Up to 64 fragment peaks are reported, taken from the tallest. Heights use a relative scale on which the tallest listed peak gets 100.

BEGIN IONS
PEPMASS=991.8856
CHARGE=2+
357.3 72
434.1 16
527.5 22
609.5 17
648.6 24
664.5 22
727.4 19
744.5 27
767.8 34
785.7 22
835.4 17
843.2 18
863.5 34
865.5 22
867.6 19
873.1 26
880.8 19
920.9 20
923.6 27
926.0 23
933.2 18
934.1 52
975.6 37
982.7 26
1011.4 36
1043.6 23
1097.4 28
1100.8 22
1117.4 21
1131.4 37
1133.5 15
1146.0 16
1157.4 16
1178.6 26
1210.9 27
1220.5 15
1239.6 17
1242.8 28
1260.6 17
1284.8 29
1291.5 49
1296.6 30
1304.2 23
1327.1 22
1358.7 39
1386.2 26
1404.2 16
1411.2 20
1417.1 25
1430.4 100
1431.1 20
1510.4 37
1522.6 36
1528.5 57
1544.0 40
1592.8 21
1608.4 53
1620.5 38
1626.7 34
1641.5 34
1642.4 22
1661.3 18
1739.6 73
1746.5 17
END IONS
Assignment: SQFAGS(+79.97)S(+79.97)DEEEEAVLPK (0.80) / S(+79.97)QFAGS(+79.97)SDEEEEAVLPK (0.10) / S(+79.97)QFAGSS(+79.97)DEEEEAVLPK (0.10)
Same sequence; the site is what is uncertain.
Annotation (best match):
ion	m/z
y3	357.3
y5	527.5
y7	785.7
y9	1043.6
y14	1620.5
b4	434.1
b14	1626.7
b15	1739.6
y14-H3PO4	1522.6
y15-H3PO4++	835.4
b7-H3PO4	727.4
b14-H3PO4	1528.5
b15-H3PO4	1641.5
b15-H3PO4 isotope	1642.4

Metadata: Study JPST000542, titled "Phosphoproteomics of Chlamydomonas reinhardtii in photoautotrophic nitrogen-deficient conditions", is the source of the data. Experimental condition: organism: Chlamydomonas reinhardtii; material: cells; genotype: tar1-1 mutant; medium: photoautotrophic, nitrogen-deficient, air with 5% CO2. Digestion of the proteins employed trypsin. Acquisition was done on LTQ Orbitrap. Fragment m/z values are accurate only to about 0.5.